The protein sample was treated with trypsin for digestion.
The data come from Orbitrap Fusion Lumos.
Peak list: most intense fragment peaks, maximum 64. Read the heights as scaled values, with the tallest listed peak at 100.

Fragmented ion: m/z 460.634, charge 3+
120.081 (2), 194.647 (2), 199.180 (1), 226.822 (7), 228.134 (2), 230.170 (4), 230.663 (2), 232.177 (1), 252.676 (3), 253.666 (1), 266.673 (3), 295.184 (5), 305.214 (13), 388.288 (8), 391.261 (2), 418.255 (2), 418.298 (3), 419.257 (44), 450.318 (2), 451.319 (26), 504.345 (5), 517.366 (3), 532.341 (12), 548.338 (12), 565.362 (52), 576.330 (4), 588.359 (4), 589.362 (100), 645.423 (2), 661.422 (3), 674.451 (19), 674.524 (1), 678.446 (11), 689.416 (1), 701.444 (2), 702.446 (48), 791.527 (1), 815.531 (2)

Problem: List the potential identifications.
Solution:
1. [+304.2071]-NIGLLNK[+304.2071], firm, 99%

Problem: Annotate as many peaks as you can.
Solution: 228.134 [int(LN)], 305.214 [whole tag], 391.261 [a1], 419.257 [b1], 451.319 [y1], 504.345 [a2], 532.341 [b2], 548.338 [y2-NH3], 565.362 [y2], 589.362 [b3], 661.422 [y3-NH3], 674.451 [a4], 678.446 [y3], 702.446 [b4], 791.527 [y4], 815.531 [b5]

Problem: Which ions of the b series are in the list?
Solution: b1, b2, b3, b4 and b5.

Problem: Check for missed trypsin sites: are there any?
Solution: Missed cleavages: none.

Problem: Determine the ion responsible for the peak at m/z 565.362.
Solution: You are looking at y2 at m/z 565.362, which corresponds to the last 2 residues (NK), charge 1+.